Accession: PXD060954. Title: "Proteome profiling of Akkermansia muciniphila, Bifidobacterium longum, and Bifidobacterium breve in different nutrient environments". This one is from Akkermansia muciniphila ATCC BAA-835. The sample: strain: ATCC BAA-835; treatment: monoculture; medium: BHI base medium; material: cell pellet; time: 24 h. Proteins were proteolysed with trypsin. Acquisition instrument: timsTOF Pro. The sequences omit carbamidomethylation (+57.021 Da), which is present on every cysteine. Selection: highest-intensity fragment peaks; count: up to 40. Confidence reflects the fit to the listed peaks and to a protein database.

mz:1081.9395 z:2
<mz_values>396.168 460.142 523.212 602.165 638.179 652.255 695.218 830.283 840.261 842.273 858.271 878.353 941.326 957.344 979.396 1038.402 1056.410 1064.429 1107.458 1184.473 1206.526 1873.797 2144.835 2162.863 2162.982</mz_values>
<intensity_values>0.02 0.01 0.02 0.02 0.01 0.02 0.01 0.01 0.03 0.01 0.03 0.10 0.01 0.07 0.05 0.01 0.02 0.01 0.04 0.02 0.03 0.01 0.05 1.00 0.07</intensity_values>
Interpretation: ECSTCGYVVQTPEEECSK (0.99)
Elemental formula: C86H135N23O36S3 | Theoretical neutral mass: 2161.8602 Da | Mass error: +2.0 ppm | Cleavages seen: 10 of 17 | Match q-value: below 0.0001 | Protein's organism: Akkermansia muciniphila
Annotation:
| m/z | ion |
|---|---|
| 460.142 | b4-H2O |
| 523.212 | y4 |
| 638.179 | b5 |
| 652.255 | y5 |
| 695.218 | b6 |
| 830.283 | a7 |
| 840.261 | b7-H2O |
| 858.271 | b7 |
| 878.353 | y7 |
| 957.344 | b8 |
| 979.396 | y8 |
| 1038.402 | b9-H2O |
| 1056.410 | b9 |
| 1107.458 | y9 |
| 1184.473 | b10 |
| 1206.526 | y10 |
| 1873.797 | y16 |
| 2162.863 | precursor |